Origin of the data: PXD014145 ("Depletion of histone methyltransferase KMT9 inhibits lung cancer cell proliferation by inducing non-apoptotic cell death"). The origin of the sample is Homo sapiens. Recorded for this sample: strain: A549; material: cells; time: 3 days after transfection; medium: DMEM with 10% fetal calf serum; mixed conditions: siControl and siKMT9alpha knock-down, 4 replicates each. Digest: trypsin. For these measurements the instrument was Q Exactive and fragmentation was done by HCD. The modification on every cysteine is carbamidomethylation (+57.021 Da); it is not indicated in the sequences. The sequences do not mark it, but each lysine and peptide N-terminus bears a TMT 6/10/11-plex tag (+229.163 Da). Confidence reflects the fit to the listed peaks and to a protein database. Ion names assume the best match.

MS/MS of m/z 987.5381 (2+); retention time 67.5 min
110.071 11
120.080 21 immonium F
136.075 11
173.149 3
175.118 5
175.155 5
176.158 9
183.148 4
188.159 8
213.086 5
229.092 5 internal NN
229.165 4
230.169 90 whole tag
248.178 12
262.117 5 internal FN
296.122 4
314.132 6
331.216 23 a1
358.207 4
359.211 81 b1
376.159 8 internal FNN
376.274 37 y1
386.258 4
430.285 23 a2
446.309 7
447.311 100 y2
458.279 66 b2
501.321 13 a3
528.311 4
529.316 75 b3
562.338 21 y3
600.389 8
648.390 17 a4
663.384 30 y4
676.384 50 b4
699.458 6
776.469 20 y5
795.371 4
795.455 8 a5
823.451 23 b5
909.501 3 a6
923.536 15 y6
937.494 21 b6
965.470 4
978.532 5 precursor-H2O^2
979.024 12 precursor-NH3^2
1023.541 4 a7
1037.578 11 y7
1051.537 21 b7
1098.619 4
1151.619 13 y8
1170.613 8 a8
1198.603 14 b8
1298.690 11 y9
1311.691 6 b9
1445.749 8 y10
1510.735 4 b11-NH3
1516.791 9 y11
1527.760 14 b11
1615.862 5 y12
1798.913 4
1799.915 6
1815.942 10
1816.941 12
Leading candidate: EVAFFNNFLTDAK (prob. 99%)
PTMs: only the fixed ones | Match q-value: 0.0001 | Species: Homo sapiens | Stretches of unproven order: none